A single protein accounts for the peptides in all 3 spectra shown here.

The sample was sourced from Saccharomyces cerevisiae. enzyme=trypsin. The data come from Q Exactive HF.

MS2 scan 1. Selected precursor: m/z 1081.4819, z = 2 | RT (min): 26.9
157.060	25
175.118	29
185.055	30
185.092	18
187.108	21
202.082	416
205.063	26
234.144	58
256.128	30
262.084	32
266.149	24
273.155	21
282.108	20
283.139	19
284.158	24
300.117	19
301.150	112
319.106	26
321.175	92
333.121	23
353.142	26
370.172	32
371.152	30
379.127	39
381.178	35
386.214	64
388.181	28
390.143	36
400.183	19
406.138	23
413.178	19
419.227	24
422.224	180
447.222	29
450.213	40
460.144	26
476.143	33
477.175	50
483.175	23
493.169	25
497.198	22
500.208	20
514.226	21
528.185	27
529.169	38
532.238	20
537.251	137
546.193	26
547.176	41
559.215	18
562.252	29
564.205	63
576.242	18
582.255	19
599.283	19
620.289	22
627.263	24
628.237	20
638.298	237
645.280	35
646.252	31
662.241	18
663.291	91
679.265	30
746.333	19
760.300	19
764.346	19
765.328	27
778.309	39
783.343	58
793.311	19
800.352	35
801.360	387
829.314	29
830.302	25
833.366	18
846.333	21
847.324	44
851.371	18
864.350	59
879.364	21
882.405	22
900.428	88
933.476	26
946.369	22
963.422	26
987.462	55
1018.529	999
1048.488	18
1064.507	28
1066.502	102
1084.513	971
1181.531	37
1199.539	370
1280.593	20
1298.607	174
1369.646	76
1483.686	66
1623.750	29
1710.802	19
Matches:
  SNVSSGM[+15.9949]NAVDPSVYTDTSSK, 0.99
Peak identities:
185.055,b2-NH3
185.092,int PS
187.108,int VS
202.082,b2
205.063,int GM[+15.9949]
234.144,y2
262.084,int M[+15.9949]N
266.149,int PSV-H2O
273.155,a3
282.108,int DPS-H2O
283.139,b3-H2O
284.158,int PSV
300.117,int DPS
301.150,b3
319.106,int GM[+15.9949]N
321.175,y3
333.121,int M[+15.9949]NA
370.172,b4-H2O
371.152,b4-NH3
379.127,int SSGM[+15.9949]
388.181,b4
390.143,int GM[+15.9949]NA
400.183,int NAVD
406.138,int SGM[+15.9949]N
422.224,y4
447.222,int PSVY
514.226,b6-H2O
532.238,b6
537.251,y5
620.289,y6-H2O
638.298,y6
662.241,b7-NH3
679.265,b7
783.343,y7-H2O
793.311,b8
800.352,b9-CH4SO
801.360,y7
846.333,b9-H2O
847.324,b9-NH3
864.350,b9
900.428,y8
963.422,b10
987.462,y9
1066.502,y10-H2O
1084.513,y10
1181.531,y11-H2O
1199.539,y11
1280.593,y12-H2O
1298.607,y12
1369.646,y13
1483.686,y14
1623.750,y16-CH4SO

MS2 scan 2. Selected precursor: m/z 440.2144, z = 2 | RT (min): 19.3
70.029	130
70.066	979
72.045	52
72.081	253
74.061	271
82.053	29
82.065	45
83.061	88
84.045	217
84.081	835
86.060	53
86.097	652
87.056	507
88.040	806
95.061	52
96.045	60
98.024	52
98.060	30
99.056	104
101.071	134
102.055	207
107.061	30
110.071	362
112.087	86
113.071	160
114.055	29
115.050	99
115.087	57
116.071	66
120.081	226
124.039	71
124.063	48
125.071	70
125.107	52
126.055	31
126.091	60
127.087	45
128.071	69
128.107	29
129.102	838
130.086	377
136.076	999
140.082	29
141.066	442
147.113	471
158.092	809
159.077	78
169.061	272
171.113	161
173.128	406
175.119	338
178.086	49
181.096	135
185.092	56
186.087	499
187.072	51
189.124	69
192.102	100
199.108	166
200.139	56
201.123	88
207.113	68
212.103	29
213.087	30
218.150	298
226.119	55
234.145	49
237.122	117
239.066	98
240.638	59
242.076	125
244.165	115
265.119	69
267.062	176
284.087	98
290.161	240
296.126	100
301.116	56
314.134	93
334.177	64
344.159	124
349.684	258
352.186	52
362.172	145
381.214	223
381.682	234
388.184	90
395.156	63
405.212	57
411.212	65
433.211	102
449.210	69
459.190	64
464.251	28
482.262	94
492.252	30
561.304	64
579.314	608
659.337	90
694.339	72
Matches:
  NADPTYAK, 0.99
Peak identities:
70.066,immonium P
74.061,immonium T
84.081,immonium K-NH3
87.056,a1
88.040,immonium D
129.102,y1-H2O
130.086,y1-NH3
136.076,immonium Y
147.113,y1
158.092,a2
169.061,b2-NH3
186.087,b2
200.139,y2-H2O
201.123,y2-NH3
218.150,y2
284.087,b3-NH3
290.161,y5++
296.126,int DPT-H2O
301.116,b3
314.134,int DPT
344.159,int PTY-H2O
362.172,int PTY
381.214,y3
433.211,int PTYA
464.251,y4-H2O
482.262,y4
561.304,y5-H2O
579.314,y5
694.339,y6

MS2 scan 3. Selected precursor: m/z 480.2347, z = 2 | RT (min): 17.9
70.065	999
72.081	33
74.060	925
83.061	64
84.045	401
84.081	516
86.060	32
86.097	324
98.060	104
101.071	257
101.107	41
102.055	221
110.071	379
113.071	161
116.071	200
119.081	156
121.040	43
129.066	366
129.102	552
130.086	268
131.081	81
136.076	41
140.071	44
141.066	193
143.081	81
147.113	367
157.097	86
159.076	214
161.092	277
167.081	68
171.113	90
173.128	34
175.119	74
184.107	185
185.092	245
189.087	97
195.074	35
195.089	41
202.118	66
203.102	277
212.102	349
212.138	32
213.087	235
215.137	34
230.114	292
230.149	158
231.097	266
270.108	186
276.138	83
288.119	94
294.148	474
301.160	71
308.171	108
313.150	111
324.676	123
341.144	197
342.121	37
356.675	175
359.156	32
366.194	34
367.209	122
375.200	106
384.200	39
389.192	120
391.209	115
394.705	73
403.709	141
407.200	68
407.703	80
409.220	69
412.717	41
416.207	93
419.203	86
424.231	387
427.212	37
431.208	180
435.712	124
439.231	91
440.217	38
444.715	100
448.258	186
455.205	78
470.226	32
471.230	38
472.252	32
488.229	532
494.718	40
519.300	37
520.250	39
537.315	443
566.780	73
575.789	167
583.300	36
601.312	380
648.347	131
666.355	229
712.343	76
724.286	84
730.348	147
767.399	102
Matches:
  AGTELGHM[+15.9949]K, 0.99
Peak identities:
74.060,immonium T
84.045,immonium E-H2O
84.081,immonium K-NH3
86.097,immonium L/I
101.071,a2
101.107,immonium K
102.055,immonium E
110.071,immonium H
129.066,b2
129.102,y1-H2O
130.086,y1-NH3
147.113,y1
202.118,a3
212.102,b3-H2O
230.114,b3
230.149,y2-CH4SO
270.108,int GTE-H2O
276.138,y2-H2O
288.119,int GTE
294.148,y2
301.160,y5++
308.171,int LGH
341.144,b4-H2O
342.121,int GHM[+15.9949]
356.675,y6-H2O++
359.156,b4
367.209,y3-CH4SO
407.200,y7-H2O++
412.717,y8-CH4SO++
416.207,y7++
424.231,y4-CH4SO
431.208,y3
435.712,y8-H2O++
444.715,y8++
455.205,int LGHM[+15.9949]
471.230,precursor-H2O++
488.229,y4
537.315,y5-CH4SO
601.312,y5
666.355,y6-CH4SO
712.343,y6-H2O
730.348,y6
767.399,y7-CH4SO

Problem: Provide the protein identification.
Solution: Protein HBT1 (HBT1, Q07653).

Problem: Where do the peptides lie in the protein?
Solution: SNVSSGMNAVDPSVYTDTSSK (335-355), AGTELGHMK (524-532), NADPTYAK (816-823).

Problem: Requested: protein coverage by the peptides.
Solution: Sequence coverage: 38/1046 residues, 4%.